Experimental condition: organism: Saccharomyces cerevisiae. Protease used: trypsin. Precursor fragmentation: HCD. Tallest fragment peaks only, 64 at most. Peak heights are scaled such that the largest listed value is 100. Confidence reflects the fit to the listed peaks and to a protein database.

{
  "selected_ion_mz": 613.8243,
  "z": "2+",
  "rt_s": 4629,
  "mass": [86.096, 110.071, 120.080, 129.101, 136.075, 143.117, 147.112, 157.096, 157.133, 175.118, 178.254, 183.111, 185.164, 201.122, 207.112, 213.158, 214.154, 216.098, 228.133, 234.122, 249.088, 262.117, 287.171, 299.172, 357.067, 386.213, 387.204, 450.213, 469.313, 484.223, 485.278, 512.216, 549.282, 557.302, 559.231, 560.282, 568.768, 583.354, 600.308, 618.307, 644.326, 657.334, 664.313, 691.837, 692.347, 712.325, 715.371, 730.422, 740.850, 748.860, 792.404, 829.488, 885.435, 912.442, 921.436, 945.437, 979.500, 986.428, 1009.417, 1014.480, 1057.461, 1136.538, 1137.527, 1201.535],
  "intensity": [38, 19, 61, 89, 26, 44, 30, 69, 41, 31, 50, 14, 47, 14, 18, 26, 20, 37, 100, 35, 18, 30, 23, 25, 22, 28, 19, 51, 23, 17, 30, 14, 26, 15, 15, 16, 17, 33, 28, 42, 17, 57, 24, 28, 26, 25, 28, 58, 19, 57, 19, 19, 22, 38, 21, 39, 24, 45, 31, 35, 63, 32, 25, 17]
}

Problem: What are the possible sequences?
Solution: VLELDPHFEK [almost certain, 98%]

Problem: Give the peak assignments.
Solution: imm. L/I = 86.096 | imm. H = 110.071 | imm. F = 120.080 | y1-H2O = 129.101 | y1 = 147.112 | a2 = 185.164 | b2 = 213.158 | y4 = 560.282 | y5 = 657.334 | y7 = 885.435 | y8 = 1014.480

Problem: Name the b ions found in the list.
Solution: b2.